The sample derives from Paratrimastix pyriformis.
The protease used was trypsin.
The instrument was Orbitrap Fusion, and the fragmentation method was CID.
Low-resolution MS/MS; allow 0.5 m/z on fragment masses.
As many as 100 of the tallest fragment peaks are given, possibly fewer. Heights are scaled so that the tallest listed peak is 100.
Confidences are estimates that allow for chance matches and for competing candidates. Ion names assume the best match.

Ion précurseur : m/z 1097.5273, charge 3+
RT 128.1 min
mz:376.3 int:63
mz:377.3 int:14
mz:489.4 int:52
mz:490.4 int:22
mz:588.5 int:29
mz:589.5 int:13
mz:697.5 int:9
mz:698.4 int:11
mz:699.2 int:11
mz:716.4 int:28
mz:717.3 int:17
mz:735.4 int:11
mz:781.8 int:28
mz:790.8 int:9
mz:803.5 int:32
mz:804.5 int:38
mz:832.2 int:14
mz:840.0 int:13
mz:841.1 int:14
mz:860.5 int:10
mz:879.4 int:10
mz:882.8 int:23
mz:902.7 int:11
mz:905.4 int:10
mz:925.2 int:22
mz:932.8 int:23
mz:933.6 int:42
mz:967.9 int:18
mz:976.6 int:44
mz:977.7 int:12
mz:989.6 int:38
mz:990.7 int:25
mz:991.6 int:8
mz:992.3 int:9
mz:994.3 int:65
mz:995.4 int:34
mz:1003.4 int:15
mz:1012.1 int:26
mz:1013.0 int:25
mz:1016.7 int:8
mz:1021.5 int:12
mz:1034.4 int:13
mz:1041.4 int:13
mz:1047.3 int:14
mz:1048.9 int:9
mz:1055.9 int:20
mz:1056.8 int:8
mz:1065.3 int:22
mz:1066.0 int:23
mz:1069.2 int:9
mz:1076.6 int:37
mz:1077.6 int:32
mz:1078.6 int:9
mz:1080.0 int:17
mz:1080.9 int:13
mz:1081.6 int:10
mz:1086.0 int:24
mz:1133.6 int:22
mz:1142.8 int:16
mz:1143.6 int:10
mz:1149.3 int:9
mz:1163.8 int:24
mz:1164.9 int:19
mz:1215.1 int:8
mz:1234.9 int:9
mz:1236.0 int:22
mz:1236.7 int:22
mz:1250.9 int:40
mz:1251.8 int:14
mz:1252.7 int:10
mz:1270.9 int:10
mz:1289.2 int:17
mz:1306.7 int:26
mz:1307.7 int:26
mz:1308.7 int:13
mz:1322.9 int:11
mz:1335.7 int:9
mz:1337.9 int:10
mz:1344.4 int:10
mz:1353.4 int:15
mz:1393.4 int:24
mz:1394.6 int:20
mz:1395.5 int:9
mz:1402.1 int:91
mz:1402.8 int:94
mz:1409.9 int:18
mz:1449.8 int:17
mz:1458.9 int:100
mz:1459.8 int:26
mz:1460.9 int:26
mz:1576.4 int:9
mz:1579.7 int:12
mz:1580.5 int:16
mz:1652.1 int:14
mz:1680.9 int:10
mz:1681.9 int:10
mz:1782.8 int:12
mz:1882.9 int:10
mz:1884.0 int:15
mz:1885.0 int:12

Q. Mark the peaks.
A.
376.3  y1+
489.4  y2+
588.5  y3+
716.4  y4+
803.5  y5+
989.6  y6+
1076.6  y7+
1250.9  y9+
1149.3  y19++
879.4  b5+
994.3  b6+
1306.7  b9+
1579.7  b11+
841.1  b12++
1882.9  b14+
976.6  b15-H2O++
1012.1  b16-H2O++
377.3  y1+ iso1
490.4  y2+ iso1
589.5  y3+ iso1
717.3  y4+ iso1
990.7  y6+ iso1
995.4  b6+ iso1
1077.6  y7+ iso1
1251.8  y9+ iso1
1307.7  b9+ iso1

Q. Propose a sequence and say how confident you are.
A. (tmt)-VTC(cam)EC(cam)DPSQSWTTTSASSSWSQVLK(tmt)
Confidence in the match: 99%

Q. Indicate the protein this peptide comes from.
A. FYR N-terminal domain-containing protein (PAPYR_10610, A0ABQ8U5L4), residues 203 to 227.

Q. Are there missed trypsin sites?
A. None were missed.

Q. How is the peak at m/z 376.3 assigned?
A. At m/z 376.3 the ion is y1+, which denotes the last residue (K), charge 1+.

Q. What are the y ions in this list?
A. y1, y2, y3, y4, y5, y6, y7, y9 and y19.